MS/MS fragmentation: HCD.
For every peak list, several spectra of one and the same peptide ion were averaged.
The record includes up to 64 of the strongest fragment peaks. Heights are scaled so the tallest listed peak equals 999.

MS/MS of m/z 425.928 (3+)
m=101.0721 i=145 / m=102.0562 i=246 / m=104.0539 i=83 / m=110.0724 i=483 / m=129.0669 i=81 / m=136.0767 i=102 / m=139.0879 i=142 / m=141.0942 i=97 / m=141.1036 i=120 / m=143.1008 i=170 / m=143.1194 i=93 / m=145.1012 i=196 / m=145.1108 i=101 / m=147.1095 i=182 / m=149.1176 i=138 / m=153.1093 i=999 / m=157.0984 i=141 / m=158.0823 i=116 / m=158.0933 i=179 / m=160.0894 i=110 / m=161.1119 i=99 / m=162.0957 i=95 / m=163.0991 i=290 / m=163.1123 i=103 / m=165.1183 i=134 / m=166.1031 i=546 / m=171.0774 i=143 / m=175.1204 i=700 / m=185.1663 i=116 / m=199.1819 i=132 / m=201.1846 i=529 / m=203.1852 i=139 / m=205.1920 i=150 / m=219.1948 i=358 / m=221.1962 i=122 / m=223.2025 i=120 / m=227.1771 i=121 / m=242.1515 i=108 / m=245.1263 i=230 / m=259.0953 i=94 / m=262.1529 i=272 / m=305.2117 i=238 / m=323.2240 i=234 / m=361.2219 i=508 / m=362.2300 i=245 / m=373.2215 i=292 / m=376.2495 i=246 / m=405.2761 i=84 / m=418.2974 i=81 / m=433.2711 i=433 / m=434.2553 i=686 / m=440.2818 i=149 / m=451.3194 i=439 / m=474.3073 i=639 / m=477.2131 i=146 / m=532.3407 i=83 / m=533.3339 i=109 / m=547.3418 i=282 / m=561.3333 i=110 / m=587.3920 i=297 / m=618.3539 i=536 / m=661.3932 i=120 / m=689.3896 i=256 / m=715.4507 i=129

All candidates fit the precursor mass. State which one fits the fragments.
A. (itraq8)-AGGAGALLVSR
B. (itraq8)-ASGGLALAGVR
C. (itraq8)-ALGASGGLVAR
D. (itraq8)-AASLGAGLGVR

(itraq8)-AGGAGALLVSR, labeled A.

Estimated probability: 0.99
Assignments: 175.12 y1+ +R, 262.15 y2+ +S, 361.22 y3+ +V, 474.31 y4+ +L, 587.39 y5+ +L, 715.45 y7+ +GA, 376.25 b1+ +(itraq8)-A, 433.27 b2+ +G, 561.33 b4+ +GA, 618.35 b5+ +G, 689.39 b6+ +A, 158.09 y1-NH3+, 245.13 y2-NH3+, 405.28 a2+, 533.33 a4+, 661.39 a6+, 242.15 internal GAL, 305.21 intact tag, 362.23 y3+ 13C